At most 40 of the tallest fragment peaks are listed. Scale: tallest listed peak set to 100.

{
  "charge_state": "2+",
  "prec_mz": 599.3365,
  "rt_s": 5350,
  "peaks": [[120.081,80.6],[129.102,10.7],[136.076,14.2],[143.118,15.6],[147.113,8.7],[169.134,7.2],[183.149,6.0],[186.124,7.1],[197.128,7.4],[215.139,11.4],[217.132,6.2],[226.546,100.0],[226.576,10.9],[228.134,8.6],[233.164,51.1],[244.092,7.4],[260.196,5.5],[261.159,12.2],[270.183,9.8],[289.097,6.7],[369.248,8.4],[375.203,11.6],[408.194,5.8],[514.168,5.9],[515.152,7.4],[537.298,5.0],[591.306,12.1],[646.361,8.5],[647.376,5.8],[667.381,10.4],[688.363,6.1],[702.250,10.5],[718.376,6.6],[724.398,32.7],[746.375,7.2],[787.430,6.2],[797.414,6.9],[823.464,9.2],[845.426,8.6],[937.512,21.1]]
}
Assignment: FLNVGPFYLK
Assignment confidence: secure
Modified residues: none; Explained intensity: 48%; Bonds covered: 6 of 9; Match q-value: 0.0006; Protein: TadE-like protein (CBS1_00320, A0ABX5QPQ2); Residues: 65-74; Protein's organism: Fervidobacterium changbaicum; Neutral mass: 1196.658 Da; Order not fixed by the main ion series: F1-L2, P6-Y8
Fragment annotation: [(147.113, "y1"), (260.196, "y2"), (667.381, "y5"), (724.398, "y6"), (823.464, "y7"), (937.512, "y8"), (261.159, "b2"), (375.203, "b3"), (129.102, "y1-18"), (233.164, "a2"), (228.134, "int(LN)"), (408.194, "int(PFY)"), (120.081, "imm(F)"), (136.076, "imm(Y)")]

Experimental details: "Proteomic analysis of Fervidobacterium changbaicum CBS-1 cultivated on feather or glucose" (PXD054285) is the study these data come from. Sample origin: Fervidobacterium changbaicum. Comparative shotgun proteomics of the thermophilic bacterium Fervidobacterium changbaicum CBS-1 grown anaerobically on chicken feather or glucose as sole carbon source. Cellular proteome and exoproteome were analysed to find enzymes involved in feather keratin degradation. Sample details: strain: CBS-1; genome: CP026721. Digestion of the proteins employed trypsin. Measurements were performed with Orbitrap Exploris 480 as the instrument.